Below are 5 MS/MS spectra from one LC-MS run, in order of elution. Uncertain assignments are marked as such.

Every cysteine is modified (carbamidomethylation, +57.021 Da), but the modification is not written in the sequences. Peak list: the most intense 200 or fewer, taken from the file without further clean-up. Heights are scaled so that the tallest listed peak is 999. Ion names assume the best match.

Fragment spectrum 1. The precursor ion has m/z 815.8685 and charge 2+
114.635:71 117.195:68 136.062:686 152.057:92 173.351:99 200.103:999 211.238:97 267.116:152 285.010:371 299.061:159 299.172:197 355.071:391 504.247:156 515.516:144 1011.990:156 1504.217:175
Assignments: y4 at 504.25 | b2 +AQ at 200.10 | b3 +V at 299.17
Candidate peptides:
1. AQVAINDGDQDEAER (weak, 60%)
2. something else (weak, 40%)
Measured neutral mass: 1629.722 Da

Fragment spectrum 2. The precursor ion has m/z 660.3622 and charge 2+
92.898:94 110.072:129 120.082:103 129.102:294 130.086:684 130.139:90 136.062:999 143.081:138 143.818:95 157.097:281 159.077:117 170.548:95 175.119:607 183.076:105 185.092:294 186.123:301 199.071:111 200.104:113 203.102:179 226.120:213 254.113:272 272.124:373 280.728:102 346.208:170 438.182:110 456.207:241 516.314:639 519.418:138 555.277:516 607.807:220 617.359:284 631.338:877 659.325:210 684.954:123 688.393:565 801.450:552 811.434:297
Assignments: y3 +AQK at 346.21 | y5 +GL at 516.31 | y6 +T at 617.36 | y7 +A at 688.39 | b2 +TT at 203.10 | y1-H2O at 129.10 | y1-NH3 at 130.09 | b2-H2O at 185.09 | b3-H2O at 272.12
Candidate peptides:
1. TTSSAAIATGLAQK (strong, 90%)
Precursor error: +0.5 ppm
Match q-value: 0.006
Measured neutral mass: 1318.710 Da

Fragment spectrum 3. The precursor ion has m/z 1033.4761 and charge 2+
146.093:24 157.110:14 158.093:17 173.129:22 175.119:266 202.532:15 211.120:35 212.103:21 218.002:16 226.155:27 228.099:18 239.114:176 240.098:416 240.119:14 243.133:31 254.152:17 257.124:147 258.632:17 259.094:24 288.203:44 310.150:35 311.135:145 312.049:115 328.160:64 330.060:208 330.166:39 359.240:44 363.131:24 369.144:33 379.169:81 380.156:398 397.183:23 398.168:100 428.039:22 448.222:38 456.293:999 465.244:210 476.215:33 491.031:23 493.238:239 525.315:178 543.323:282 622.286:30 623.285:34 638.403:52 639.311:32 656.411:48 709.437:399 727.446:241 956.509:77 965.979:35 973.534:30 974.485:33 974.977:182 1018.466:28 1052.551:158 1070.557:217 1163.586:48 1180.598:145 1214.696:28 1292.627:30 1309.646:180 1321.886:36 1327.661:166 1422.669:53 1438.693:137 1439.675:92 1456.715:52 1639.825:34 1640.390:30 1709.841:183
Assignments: y1 +R at 175.12 | y2 +L at 288.20 | y11 at 1327.66 | b3 +M(+15.99)TN at 363.13 | y1-H2O at 157.11 | y1-NH3 at 158.09 | y11-H2O at 1309.65
Candidate peptides:
1. M(+15.99)TNQFTTYSLRDCGSLR (very weak, 35%)
2. something else (moderate, 65%)
Measured neutral mass: 2064.938 Da

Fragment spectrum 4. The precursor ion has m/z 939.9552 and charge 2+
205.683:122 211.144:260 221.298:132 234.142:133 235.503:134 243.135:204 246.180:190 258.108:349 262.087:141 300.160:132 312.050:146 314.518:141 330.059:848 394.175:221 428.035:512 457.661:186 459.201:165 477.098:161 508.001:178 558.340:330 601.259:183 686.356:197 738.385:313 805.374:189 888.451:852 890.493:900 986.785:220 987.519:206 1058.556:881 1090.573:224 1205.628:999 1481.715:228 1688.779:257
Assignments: none
Candidate peptides: no reliable match
Measured neutral mass: 1877.896 Da

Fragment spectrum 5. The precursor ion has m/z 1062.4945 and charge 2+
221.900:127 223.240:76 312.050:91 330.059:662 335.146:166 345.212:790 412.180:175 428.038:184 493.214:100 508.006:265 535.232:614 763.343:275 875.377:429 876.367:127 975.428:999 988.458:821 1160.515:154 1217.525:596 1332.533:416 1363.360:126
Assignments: none
Candidate peptides: no reliable match
Measured neutral mass: 2122.974 Da

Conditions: Proteolysis: trypsin.